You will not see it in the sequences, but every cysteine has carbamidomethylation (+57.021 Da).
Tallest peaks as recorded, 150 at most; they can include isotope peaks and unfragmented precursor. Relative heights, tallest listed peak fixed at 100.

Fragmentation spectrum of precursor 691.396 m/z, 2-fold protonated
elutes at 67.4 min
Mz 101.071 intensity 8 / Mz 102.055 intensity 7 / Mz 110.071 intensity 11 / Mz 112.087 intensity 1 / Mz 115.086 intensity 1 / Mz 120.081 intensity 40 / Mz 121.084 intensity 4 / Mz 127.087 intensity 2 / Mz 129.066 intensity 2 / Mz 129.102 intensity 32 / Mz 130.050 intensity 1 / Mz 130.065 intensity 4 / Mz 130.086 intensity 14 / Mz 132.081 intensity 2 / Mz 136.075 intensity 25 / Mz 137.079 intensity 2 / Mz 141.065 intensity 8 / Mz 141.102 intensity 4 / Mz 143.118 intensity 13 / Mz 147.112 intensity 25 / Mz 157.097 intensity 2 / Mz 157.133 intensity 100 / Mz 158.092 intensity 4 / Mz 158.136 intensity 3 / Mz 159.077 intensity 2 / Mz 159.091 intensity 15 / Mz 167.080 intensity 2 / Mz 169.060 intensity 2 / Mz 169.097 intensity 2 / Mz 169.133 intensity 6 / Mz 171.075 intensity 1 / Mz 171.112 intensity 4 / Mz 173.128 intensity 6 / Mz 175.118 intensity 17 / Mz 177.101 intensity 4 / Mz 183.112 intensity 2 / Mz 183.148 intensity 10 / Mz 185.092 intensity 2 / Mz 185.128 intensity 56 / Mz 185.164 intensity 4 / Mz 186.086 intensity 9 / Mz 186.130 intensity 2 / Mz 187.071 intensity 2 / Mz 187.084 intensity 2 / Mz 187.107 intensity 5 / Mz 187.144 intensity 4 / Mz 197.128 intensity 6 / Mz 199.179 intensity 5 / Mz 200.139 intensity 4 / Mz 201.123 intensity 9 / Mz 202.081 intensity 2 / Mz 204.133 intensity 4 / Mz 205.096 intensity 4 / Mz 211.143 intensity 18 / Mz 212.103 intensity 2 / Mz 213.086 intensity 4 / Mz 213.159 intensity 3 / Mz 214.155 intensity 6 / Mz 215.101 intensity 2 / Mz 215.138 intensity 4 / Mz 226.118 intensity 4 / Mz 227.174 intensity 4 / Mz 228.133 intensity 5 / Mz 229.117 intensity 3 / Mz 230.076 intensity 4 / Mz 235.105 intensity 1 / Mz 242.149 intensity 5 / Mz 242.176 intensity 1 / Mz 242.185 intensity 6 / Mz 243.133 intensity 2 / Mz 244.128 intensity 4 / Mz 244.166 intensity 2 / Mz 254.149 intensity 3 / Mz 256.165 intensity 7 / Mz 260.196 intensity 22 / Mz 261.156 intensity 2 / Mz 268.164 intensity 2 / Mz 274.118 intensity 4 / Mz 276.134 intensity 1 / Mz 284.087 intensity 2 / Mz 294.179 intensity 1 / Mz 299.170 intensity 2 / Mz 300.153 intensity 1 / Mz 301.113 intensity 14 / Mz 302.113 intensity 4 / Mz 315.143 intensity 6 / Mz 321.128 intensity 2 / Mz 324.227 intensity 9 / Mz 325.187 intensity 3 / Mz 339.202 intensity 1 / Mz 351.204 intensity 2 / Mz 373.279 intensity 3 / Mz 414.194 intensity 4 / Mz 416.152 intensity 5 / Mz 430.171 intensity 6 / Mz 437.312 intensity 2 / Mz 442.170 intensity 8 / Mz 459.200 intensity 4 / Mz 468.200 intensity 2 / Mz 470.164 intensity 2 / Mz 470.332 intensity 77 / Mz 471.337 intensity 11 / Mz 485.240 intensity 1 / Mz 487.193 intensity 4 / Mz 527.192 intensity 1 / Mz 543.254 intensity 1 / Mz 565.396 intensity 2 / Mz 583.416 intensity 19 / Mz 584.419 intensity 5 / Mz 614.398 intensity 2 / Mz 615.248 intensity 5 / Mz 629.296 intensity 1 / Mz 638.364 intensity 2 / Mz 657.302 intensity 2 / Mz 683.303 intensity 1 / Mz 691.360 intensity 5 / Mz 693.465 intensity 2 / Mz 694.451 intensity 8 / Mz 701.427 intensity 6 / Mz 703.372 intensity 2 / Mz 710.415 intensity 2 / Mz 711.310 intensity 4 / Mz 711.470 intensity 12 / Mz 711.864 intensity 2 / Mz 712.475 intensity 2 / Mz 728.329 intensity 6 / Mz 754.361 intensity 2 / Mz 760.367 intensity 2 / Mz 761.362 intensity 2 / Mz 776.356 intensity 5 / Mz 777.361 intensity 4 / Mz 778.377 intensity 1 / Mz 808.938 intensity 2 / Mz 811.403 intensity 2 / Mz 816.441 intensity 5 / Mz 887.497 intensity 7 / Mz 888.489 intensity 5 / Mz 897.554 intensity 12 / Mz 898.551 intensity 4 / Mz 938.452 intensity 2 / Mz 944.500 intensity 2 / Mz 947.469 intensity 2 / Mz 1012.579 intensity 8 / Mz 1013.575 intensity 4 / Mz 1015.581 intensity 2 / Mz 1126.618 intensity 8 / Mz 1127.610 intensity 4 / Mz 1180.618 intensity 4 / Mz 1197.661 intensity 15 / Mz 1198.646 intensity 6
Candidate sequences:
* AIANDWQLPLLK [secure]
Modifications: none
Formula: C65H104N16O17
Calculated mass: 1380.7765 Da
Matched intensity: 60%
Observed mass: 1380.777 Da
Stretches of unproven order: A1-I2
Annotated peaks: imm Q (101.071); y1-H2O (129.102); y1-NH3 (130.086); y1 (147.112); a2 (157.133); int(AN-CO) (158.092); a2+i (158.136); imm W (159.091); int(LP-CO) (183.148); b2 (185.128); int(AN) (186.086); b2+i (186.130); int(LL-CO) (199.179); int(ND-CO) (202.081); int(LP) (211.143); int(QL-CO) (214.155); int(LL) (227.174); int(ND) (230.076); int(QL) (242.149); y2-H2O (242.185); b3 (256.165); y2 (260.196); int(DW-CO) (274.118); int(IAN) (299.170); int(AND) (301.113); int(DW) (302.113); int(WQ) (315.143); int(LPL) (324.227); int(QLP) (339.202); y3 (373.279); int(IAND) (414.194); int(NDW) (416.152); int(DWQ) (430.171); int(LPLL) (437.312); y4 (470.332); y4+i (471.337); int(ANDW) (487.193); int(DWQL) (543.254); y5 (583.416); y5+i (584.419); y6-NH3 (694.451); y6 (711.470); y6+i (712.475); y7 (897.554); y7+i (898.551); y8 (1012.579); y8+i (1013.575); y9 (1126.618); y10 (1197.661)

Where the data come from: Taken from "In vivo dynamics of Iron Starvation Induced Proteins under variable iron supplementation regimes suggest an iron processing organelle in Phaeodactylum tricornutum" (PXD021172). The analysed material came from Phaeodactylum tricornutum. Sample conditions: material: cells. Digestion of the proteins employed trypsin. Which instrument? Q Exactive Plus.